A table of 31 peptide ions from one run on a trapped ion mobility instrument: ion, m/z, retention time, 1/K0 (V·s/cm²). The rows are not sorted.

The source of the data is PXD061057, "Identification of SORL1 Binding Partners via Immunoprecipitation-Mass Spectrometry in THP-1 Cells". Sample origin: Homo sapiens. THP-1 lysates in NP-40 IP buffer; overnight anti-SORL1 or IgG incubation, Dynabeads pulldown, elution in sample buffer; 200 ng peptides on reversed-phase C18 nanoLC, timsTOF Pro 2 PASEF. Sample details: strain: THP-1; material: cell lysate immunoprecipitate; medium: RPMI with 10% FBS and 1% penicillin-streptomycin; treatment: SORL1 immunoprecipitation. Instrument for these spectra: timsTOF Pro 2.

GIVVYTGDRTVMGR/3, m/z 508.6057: 18.5 min, 1/K0 0.792
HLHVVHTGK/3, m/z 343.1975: 2.4 min, 1/K0 0.715
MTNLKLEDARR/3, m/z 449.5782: 10.5 min, 1/K0 0.751
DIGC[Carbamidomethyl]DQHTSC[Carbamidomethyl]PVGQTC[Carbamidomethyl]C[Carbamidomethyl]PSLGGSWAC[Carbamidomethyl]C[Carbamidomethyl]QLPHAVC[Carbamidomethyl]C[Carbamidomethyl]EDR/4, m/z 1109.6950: 25.8 min, 1/K0 0.970
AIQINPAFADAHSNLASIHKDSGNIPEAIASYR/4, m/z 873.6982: 29.3 min, 1/K0 1.009
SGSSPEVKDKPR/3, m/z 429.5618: 5.1 min, 1/K0 0.745
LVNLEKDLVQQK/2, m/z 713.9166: 19.6 min, 1/K0 1.048
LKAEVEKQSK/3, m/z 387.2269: 5.0 min, 1/K0 0.747
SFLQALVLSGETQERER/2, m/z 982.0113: 31.4 min, 1/K0 1.227
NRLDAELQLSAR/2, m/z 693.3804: 17.8 min, 1/K0 0.991
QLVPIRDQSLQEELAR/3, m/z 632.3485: 24.3 min, 1/K0 0.848
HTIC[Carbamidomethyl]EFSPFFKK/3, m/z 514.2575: 22.2 min, 1/K0 0.807
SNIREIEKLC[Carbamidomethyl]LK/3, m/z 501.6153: 17.3 min, 1/K0 0.786
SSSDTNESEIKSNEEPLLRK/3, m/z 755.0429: 13.2 min, 1/K0 0.943
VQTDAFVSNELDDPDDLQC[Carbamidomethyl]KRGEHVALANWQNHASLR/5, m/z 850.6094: 26.1 min, 1/K0 1.031
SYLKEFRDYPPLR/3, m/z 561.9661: 21.1 min, 1/K0 0.820
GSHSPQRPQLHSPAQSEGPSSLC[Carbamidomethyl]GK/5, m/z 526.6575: 11.8 min, 1/K0 0.844
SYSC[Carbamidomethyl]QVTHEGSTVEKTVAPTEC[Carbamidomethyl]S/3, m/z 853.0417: 14.9 min, 1/K0 0.943
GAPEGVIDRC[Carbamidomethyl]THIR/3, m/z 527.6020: 12.5 min, 1/K0 0.795
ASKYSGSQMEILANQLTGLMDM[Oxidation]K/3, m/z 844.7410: 37.2 min, 1/K0 0.978
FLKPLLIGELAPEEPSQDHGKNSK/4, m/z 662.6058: 27.4 min, 1/K0 0.896
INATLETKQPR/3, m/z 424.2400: 9.7 min, 1/K0 0.773
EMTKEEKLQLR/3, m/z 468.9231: 10.3 min, 1/K0 0.796
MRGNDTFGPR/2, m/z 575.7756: 8.4 min, 1/K0 0.870
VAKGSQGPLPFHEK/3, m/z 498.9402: 11.3 min, 1/K0 0.787
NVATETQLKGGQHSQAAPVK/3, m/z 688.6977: 9.3 min, 1/K0 0.900
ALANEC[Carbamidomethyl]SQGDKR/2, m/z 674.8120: 5.7 min, 1/K0 0.961
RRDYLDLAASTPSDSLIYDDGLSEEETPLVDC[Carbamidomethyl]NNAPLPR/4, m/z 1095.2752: 34.8 min, 1/K0 0.994
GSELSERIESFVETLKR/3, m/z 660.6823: 35.1 min, 1/K0 0.898
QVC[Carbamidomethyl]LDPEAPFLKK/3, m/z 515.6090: 24.7 min, 1/K0 0.800
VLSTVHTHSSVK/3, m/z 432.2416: 6.3 min, 1/K0 0.725